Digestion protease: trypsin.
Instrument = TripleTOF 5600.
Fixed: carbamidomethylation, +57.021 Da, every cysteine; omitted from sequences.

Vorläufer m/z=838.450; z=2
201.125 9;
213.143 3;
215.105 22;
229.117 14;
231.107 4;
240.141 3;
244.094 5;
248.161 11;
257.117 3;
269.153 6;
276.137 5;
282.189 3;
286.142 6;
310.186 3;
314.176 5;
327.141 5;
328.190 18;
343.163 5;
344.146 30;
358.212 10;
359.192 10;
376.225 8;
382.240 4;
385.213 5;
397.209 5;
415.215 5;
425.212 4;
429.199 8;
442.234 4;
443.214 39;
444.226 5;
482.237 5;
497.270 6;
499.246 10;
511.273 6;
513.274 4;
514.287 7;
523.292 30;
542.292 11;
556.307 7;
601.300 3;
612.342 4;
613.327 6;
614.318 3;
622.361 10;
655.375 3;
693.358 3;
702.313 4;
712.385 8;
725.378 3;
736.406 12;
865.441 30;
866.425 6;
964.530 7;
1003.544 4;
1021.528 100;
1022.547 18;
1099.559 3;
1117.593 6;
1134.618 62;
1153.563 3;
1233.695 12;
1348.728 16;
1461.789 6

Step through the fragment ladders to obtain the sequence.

The precursor m/z of 838.450 at charge 2+ translates to a neutral mass of 1674.885 Da.

y-ion series, C-terminus onward, starting at 19.018 (water plus a proton):
y2 248.161: +229.143 = a gap that fits K + T (order open)
y3 376.225: +128.064 = Q
y4 523.292: +147.067 = F
y5 622.361: +99.069 = V
y6 736.406: +114.045 = N
y7 865.441: +129.035 = E
y(n) 1021.528: +156.087 = a gap that fits R, or G + V (order open)
y(n) 1134.618: +113.090 = L/I
y(n) 1233.695: +99.077 = V
y(n) 1348.728: +115.033 = D
Between the last y ion and the whole peptide (MH+): 327.16 = a gap, not read here

b ladder, read from the N-terminal end, beginning with a proton (1.007):
b2 215.105: +214.098 = a gap that fits D + V (order open)
b3 328.190: +113.085 = L/I
b4 443.214: +115.024 = D
b5 542.292: +99.078 = V
b6 655.375: +113.083 = L/I
b7 712.385: +57.010 = G

From b 712.385, y 865.441 and the neutral mass: 99.07 = V

Partial sequence: <214.098>LDVLGVENVFQ<229.143>. Mass does not tell L from I, so L stands for either.

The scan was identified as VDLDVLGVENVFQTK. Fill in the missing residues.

214.098 Da is VD, whose residues add up to 214.095.
229.143 Da is TK, whose residues add up to 229.143.
Whole peptide: calculated 1674.883 Da, measured 1674.885.

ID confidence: 99%
Ions assigned: {"215.105": "b2", "244.094": "int. EN", "248.161": "y2", "276.137": "int. FQ", "286.142": "int. GVE", "328.190": "b3", "343.163": "int. VEN", "344.146": "int. DLD", "358.212": "y3-18", "359.192": "y3-17", "376.225": "y3", "385.213": "int. DVLG", "425.212": "b4-18", "442.234": "int. VENV", "443.214": "b4", "511.273": "y9^2", "514.287": "a5", "523.292": "y4", "542.292": "b5", "622.361": "y5", "655.375": "b6", "712.385": "b7", "736.406": "y6", "865.441": "y7", "964.530": "y8", "1003.544": "y9-18", "1021.528": "y9", "1117.593": "y10-17", "1134.618": "y10", "1233.695": "y11", "1348.728": "y12", "1461.789": "y13"}